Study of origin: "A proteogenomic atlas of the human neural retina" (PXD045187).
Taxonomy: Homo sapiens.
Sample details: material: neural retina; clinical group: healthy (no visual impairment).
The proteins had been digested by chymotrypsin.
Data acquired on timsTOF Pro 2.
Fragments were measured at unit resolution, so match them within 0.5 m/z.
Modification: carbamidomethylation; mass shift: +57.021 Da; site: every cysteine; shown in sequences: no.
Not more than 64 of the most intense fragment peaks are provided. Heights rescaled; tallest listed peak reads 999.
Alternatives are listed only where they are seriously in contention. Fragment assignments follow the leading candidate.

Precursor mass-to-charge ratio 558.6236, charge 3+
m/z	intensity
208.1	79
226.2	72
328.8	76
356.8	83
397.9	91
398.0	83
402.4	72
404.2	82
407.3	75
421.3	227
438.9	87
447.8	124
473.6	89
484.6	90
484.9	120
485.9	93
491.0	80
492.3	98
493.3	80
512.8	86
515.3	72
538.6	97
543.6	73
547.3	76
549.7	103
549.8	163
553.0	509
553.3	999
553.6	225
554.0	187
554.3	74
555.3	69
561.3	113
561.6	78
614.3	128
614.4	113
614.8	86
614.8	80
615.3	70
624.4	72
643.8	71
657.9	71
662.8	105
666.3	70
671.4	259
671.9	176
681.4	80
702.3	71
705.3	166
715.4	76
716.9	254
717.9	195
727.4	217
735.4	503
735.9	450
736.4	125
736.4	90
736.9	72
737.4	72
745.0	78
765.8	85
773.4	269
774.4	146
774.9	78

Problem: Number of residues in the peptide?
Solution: The peptide has 13 residues.

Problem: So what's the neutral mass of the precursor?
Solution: In daltons, 1672.849, from (m/z − 1.00728) × 3.

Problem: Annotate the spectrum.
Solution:
precursor-H2O+++: 553.0
b12++: 735.4
y12++: 773.4
b11++: 671.4
y11++: 716.9
b7++: 421.3
y5+: 705.3
b9++: 549.8
b10++: 614.3
b6++: 356.8

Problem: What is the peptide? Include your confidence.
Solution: {"KLQRSVEQEENKW": 0.99}

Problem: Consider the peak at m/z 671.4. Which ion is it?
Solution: m/z 671.4 is b11++: the first 11 residues (KLQRSVEQEEN), charge 2+.